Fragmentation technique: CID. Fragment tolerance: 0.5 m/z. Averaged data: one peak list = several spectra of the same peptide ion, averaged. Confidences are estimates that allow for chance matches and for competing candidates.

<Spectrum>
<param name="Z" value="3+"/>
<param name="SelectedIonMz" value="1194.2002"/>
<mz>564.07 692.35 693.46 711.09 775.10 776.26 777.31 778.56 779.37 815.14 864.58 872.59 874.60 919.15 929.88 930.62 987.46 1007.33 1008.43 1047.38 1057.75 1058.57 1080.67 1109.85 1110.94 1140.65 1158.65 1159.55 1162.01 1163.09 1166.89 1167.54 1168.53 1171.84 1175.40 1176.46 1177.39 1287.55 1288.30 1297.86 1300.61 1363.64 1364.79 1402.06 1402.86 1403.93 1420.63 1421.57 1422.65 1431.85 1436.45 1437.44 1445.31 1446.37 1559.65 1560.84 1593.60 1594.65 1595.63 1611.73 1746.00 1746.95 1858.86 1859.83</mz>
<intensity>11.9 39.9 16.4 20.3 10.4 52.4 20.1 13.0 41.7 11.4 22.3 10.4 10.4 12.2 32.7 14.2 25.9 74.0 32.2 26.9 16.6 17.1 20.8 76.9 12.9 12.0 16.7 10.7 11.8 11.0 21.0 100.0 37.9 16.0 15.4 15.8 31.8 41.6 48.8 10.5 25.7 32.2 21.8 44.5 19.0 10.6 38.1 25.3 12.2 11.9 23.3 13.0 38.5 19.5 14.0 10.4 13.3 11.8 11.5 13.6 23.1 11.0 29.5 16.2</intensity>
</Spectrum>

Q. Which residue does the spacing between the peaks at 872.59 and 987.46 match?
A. With a residue mass of 115.03, aspartate (D) matches the gap of 114.87.

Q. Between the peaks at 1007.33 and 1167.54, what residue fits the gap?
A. Gap 160.21: cysteine (C) with carbamidomethylation, residue mass 160.03.

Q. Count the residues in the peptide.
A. 29 residues long.

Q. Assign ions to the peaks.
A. y5 at 692.35, y5 13C at 693.46, y12++ at 711.09, y13++ at 775.10, y6 at 779.37, b5 at 872.59, b14++ at 929.88, b6 at 987.46, y8 at 1007.33, y8 13C at 1008.43, b18++ at 1109.85, y9 at 1167.54, y9 13C at 1168.53, b21++ at 1287.55, y23++ at 1297.86, b9 at 1300.61, y11 at 1363.64, y11 13C at 1364.79, b23++ at 1402.06, y12 at 1420.63, y12 13C at 1421.57, b24++ at 1445.31, b11 at 1559.65, b11 13C at 1560.84, b14 at 1858.86, b14 13C at 1859.83

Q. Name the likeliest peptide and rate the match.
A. (itraq8)-LGYM(ox)SDPSEMQSVISSQGPVC(cam)PMSPC(cam)MER, probability 99%

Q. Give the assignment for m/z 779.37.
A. The peak at m/z 779.37 comes from y6, that is, the last 6 residues (SPCMER), charge 1+.

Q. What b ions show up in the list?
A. b5, b6, b9, b11, b14, b18, b21, b23 and b24.

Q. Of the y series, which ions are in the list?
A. y5, y6, y8, y9, y11, y12, y13 and y23.